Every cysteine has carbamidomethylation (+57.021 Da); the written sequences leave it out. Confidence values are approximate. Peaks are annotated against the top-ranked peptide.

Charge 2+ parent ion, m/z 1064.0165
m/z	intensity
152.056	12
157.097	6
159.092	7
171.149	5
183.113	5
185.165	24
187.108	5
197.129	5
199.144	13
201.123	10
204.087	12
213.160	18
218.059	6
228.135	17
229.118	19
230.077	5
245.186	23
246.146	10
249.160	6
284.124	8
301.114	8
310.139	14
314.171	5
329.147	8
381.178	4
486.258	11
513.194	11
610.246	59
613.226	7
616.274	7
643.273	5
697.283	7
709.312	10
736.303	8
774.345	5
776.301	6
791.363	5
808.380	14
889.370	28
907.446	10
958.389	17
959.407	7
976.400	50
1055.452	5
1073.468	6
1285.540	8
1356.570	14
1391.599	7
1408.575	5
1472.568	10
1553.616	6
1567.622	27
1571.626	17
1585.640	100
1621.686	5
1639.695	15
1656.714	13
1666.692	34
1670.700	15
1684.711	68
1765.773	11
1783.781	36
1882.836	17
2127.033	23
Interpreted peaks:
171.149 internal-VV-CO
185.165 internal-VI-CO
199.144 internal-VV
213.160 internal-VI
230.077 internal-ND
245.186 y2
249.160 a2
284.124 internal-PDA
301.114 internal-DAN
310.139 internal-PPD
314.171 internal-DVV
329.147 internal-NDV
381.178 internal-PPDA
513.194 internal-PDAND
610.246 internal-PPDAND
616.274 b5
643.273 b12++
774.345 b7
889.370 b8
958.389 b9-H2O
976.400 b9
1055.452 b10-H2O
1285.540 b12
1356.570 b13
1567.622 b15-H2O
1585.640 b15
1656.714 a16
1666.692 b16-H2O
1684.711 b16
1765.773 b17-H2O
1783.781 b17
1882.836 b18
2127.033 parent
Best match: IYSHDGTDSPPDANDVVVIL (near certain)
Modifications: none | Elemental formula: C93H143N23O34 | Calculated mass: 2126.0168 Da | Mass error: +0.8 ppm | Cleavages seen: 10 of 19 | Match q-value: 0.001 | Species: Mus musculus | Precursor neutral mass: 2126.018 Da

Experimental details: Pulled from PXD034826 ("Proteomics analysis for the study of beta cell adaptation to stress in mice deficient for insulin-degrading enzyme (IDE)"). Species sampled: Mus musculus. Experimental condition: strain: NOD; material: pancreatic islets. The proteins were cleaved with trypsin. Analysis was carried out on timsTOF. The peak lists were processed by MaxQuant, which moves fragments of known charge to their 1+ m/z.